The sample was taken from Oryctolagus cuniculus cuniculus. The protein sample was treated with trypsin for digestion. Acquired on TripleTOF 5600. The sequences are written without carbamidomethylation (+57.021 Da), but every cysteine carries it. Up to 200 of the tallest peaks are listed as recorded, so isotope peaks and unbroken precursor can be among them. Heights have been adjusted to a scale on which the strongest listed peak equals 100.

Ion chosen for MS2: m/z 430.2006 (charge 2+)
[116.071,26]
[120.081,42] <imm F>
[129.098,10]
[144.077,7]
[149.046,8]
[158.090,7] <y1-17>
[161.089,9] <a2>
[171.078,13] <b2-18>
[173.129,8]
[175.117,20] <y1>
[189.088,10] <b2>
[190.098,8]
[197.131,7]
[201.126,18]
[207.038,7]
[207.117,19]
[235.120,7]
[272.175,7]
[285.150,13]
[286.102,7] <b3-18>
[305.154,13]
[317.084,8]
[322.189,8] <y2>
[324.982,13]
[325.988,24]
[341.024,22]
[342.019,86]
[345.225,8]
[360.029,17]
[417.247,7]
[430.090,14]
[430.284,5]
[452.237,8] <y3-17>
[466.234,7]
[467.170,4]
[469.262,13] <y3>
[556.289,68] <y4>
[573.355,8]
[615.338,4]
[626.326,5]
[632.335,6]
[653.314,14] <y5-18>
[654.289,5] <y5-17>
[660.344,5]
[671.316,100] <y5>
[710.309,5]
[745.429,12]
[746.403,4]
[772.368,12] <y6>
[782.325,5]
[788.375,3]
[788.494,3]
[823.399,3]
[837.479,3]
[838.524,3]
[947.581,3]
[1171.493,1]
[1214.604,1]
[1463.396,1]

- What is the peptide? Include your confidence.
  STDSFFR
P(correct): 0.99